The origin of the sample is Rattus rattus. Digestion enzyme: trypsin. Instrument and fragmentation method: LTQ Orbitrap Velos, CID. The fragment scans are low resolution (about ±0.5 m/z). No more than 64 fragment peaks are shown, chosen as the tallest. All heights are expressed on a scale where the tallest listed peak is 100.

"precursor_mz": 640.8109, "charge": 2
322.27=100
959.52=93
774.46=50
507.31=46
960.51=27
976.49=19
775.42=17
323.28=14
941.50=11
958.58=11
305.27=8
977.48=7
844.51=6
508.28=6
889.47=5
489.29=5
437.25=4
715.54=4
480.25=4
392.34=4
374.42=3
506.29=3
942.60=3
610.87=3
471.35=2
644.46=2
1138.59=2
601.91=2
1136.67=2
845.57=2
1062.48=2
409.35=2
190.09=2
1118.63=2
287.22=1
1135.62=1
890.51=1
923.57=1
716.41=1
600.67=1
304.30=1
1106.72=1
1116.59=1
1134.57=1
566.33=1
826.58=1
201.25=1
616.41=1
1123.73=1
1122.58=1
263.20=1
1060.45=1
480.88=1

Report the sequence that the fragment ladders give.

The uncharged mass of the precursor at m/z 640.8109 (2+) is 1279.607 Da.

The y ions, taken from the C-terminus, build up from water plus a proton (19.018):
y2 322.27: +303.25 = a gap (could be F + R, or M(+15.99) + R, in either order)
y3 437.25: +114.98 = D
y 774.46: +337.21 = a stretch that the mass alone does not identify
y 889.47: +115.01 = D
Going from the last y ion to the whole peptide (MH+): 391.14 = S with the terminal +304.21

b series, N-terminal end first, starting from the mass of a proton (1.007):
b1 392.34: +391.33 = S with the terminal +304.21
b2 507.31: +114.97 = D
b3 644.46: +137.15 = H
b4 715.54: +71.08 = A
b5 844.51: +128.97 = E
b6 959.52: +115.01 = D
What is left from the last b ion to MH+ less water: 303.08 = a gap (could be F + R, or M(+15.99) + R, in either order)

Result: (+304.21)-SDHAED<303.25>, incomplete where a mass is shown.

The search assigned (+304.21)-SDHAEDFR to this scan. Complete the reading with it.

303.25 = FR (calculated 303.170)
Peptide mass: 1279.610 Da (calculated).

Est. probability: 99%
Assignments: y2-NH3 (305.27) | y2 (322.27) | b1 (392.34) | y3 (437.25) | b2-H2O (489.29) | b2 (507.31) | b2 iso1 (508.28) | b3 (644.46) | b4 (715.54) | b4 iso1 (716.41) | y6 (774.46) | y6 iso1 (775.42) | b5 (844.51) | b5 iso1 (845.57) | y7 (889.47) | y7 iso1 (890.51) | b6-H2O (941.50) | b6-H2O iso1 (942.60) | b6 (959.52) | b6 iso1 (960.51)